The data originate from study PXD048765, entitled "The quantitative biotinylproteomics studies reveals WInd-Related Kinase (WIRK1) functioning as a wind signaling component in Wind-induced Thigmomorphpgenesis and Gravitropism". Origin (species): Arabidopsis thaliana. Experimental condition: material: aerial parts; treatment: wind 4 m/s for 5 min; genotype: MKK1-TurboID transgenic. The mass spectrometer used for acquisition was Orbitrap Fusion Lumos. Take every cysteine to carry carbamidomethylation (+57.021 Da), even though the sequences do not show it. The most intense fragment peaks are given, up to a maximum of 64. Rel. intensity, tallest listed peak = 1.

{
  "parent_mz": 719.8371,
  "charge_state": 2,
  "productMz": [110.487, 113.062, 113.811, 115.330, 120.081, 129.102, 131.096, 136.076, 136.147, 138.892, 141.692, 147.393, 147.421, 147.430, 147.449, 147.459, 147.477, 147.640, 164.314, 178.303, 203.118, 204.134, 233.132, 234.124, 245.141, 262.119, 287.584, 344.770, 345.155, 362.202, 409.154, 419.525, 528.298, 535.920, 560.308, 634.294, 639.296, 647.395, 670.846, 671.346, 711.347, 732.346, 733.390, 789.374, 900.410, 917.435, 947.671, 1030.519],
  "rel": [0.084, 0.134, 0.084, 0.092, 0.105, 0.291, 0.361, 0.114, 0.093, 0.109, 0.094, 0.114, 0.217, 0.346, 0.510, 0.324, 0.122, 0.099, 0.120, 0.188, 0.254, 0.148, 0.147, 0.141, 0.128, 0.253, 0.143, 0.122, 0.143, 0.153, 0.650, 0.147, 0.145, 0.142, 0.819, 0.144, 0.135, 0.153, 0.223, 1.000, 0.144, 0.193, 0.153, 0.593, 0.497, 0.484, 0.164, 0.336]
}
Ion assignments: 204.134 = y2 +GK | 362.202 = y4 +GT | 560.308 = y6 +PT | 732.346 = y8 +GD | 789.374 = y9 +G | 917.435 = y10 +Q | 1030.519 = y11 +I | 262.119 = b2 +NF | 409.154 = b3 +M(ox) | 129.102 = y1-H2O | 900.410 = y10-NH3 | 345.155 = b3-CH4SO | 234.124 = a2 | 120.081 = imm(F)
Leading candidate: NFM(ox)IQGGDPTGTGK
Certainty: 0.99
Close rivals: none
Modified residues: oxidation on M3
Theoretical neutral mass: 1437.6558 Da
Source protein: Peptidyl-prolyl cis-trans isomerase CYP65 (CYP65, Q9FJX0)
Species: Arabidopsis thaliana
Observed mass: 1437.660 Da
Order taken from the database: N1-F2, G7-D8, P9-T10, G11-T12, G13-K14